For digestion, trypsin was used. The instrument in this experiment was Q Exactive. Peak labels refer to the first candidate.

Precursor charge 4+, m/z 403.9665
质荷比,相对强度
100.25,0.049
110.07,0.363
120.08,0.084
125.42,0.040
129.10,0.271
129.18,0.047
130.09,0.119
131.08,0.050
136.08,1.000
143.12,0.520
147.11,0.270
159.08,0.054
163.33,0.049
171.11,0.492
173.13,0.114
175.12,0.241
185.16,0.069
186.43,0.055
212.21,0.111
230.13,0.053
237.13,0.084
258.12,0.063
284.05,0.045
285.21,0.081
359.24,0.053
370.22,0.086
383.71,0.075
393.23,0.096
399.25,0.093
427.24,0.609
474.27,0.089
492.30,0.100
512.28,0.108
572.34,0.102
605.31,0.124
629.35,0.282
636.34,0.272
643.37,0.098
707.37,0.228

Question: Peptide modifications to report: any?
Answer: None.

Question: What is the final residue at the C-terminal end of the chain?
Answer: Arginine, written R.

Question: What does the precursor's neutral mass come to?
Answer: 1611.837 Da = 4 × (m/z − 1.00728).

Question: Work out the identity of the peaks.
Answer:
175.12 → y1 +R
393.23 → y3 +AF
492.30 → y4 +V
629.35 → y5 +H
383.71 → y6++ +H
512.28 → y9++ +GTV
370.22 → b4
427.24 → b5 +G
285.21 → a3
399.25 → a5
131.08 → int. GT-CO
143.12 → int. VA-CO
159.08 → int. GT
171.11 → int. VA
237.13 → int. VH
110.07 → H immonium
120.08 → F immonium
136.08 → Y immonium

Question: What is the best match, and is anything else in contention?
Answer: RGVGGYGTVHHVAFR (99%)

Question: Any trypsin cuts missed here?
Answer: 1 in total, after R1.

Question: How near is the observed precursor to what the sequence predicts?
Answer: -0.8 ppm, based on a calculated m/z of 403.9668.